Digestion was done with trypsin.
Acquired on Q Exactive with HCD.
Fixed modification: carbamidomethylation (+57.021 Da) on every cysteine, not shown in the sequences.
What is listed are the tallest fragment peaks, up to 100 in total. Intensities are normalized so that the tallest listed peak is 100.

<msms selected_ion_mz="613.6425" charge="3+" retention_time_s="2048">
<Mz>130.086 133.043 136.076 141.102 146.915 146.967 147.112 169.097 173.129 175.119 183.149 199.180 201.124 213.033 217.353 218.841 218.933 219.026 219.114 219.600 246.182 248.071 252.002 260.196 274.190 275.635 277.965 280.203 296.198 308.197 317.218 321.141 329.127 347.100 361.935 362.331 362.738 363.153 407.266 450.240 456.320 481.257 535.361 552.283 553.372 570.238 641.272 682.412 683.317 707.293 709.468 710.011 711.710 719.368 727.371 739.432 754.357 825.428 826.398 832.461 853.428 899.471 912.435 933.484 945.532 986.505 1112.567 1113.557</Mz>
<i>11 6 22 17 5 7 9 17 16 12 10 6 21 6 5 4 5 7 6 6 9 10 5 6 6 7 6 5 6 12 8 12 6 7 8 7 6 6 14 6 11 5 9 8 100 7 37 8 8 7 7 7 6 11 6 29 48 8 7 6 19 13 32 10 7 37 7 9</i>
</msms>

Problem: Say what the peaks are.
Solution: y1 147.112; y2 246.182; y4 456.320; y5 553.372; y6 682.412; y7 739.432; y8 899.471; y8²⁺ 450.240; y9 986.505; b2 169.097; b6 641.272; b7 754.357; b8 853.428; y1-NH3 130.086; a2 141.102; a8 825.428; int SC 248.071; int PPI 308.197; int CGE 347.100; int PPIV 407.266; int PPSCQ 570.238; int PPSCQL 683.317; immonium C(cam) 133.043

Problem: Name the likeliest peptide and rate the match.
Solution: APPSCQLVSCGEPPIVK, 99%

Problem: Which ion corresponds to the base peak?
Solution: The ion observed at m/z 553.372 is y5. It represents the last 5 residues (PPIVK), charge 1+.

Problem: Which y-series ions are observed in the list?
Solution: y1, y2, y4, y5, y6, y7, y8 and y9.

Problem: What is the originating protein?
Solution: Sushi, von Willebrand factor type A, EGF and pentraxin domain-containing protein 1 (Svep1, A2AVA0), residues 1953 to 1969.